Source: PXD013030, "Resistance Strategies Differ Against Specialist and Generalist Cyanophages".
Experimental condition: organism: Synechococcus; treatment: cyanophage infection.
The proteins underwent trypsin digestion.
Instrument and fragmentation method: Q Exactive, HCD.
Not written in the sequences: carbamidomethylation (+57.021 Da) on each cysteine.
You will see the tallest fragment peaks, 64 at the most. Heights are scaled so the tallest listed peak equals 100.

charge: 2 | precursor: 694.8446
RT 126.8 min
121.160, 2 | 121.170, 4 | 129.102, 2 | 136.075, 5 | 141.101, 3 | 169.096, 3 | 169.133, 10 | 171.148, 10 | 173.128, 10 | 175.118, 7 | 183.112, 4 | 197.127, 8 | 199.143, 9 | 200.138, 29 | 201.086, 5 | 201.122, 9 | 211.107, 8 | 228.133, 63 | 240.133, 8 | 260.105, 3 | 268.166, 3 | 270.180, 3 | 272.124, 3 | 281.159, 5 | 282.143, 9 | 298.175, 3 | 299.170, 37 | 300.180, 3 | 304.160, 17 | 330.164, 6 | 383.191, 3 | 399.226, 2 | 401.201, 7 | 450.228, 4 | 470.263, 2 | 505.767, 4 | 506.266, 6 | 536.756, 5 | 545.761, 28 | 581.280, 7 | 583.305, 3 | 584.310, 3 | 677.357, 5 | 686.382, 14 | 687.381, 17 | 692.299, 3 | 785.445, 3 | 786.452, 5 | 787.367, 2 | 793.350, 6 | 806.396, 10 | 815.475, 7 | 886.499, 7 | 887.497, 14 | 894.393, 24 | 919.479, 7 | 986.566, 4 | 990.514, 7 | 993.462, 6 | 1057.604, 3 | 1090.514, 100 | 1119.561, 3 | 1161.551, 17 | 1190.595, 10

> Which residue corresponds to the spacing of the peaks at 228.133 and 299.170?
Gap 71.037: alanine (A), residue mass 71.037.

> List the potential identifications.
NLAPVTTCLDER (confidence 0.99)

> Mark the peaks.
{"141.101": "internal AP-CO", "169.096": "internal AP", "169.133": "internal PV-CO", "175.118": "y1", "197.127": "internal PV", "200.138": "a2", "211.107": "b2-NH3", "228.133": "b2", "268.166": "internal APV", "281.159": "b3-H2O", "282.143": "b3-NH3", "298.175": "internal PVT", "299.170": "b3", "304.160": "y2", "536.756": "y9-H2O^2+", "545.761": "y9^2+", "581.280": "y10^2+", "692.299": "y5", "793.350": "y6", "894.393": "y7", "993.462": "y8", "1090.514": "y9", "1161.551": "y10"}
Looks chimeric with: SLEAVTVPVAGGASK [z=2] - b2 201.122, b3 330.164, b4 401.201, y8 686.382, y9 785.445, y10 886.499